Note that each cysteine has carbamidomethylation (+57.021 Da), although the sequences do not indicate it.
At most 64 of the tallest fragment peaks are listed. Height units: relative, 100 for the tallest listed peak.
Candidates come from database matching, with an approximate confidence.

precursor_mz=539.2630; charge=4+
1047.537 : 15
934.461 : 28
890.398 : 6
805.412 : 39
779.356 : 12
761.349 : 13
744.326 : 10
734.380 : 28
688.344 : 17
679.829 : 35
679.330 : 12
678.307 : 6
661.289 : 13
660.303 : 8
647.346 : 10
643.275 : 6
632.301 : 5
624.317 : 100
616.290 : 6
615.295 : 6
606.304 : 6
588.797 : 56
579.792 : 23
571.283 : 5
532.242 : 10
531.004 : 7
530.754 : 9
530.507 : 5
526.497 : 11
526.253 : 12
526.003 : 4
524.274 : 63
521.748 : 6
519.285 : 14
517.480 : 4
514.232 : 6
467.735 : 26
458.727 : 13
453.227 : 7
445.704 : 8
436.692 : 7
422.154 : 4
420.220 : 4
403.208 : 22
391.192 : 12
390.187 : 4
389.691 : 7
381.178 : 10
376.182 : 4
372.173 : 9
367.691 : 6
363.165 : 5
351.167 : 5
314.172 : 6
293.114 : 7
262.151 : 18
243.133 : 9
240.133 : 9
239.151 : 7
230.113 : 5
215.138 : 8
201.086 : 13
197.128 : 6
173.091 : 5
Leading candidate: QKYEETQAELEASQKESR (confidence 0.99)
PTMs: none
Elemental formula: C89H144N26O36
Theoretical neutral mass: 2153.0237 Da
Error: -0.4 ppm
Matched intensity: 83%
Cleavages seen: 13 of 17
Protein match: Myosin-4 (Myh4, Q5SX39)
Position in protein: 1462-1479
Protein's organism: Mus musculus
Measured neutral mass: 2153.023 Da
Residues the ladder does not order: Q1-Y3, S17-R18
Fragment matches:
mz,ion
173.09,int. AE-CO
201.09,int. AE
215.14,int. EL-CO
230.11,int. TQ
239.15,b2-H2O
240.13,b2-NH3
243.13,int. EL
262.15,y2
293.11,int. YE
314.17,int. AEL
367.69,y6++
372.17,int. ELE
381.18,b6-H2O++
390.19,b6++
391.19,y3
403.21,y7++
420.22,b3
422.15,int. YEE
445.70,b7-NH3++
458.73,y8-H2O++
467.74,y8++
519.29,y4
524.27,y9++
532.24,b4-NH3
579.79,y10-H2O++
588.80,y10++
624.32,y11++
647.35,y5
660.30,b5-H2O
661.29,b5-NH3
678.31,b5
679.33,y12-H2O++
679.83,y12-NH3++
688.34,y12++
734.38,y6
761.35,b6-H2O
779.36,b6
805.41,y7
890.40,b7-NH3
934.46,y8
1047.54,y9

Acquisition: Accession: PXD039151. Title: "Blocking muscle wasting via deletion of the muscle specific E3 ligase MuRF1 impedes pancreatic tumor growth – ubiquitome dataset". organism=Mus musculus. Experimental condition: material: tibialis anterior muscle (pooled); extract: diGly (K-ε-GG) ubiquitin remnant peptide enrichment. The digestion used trypsin. MS instrument: Orbitrap Fusion Lumos | fragmentation: HCD.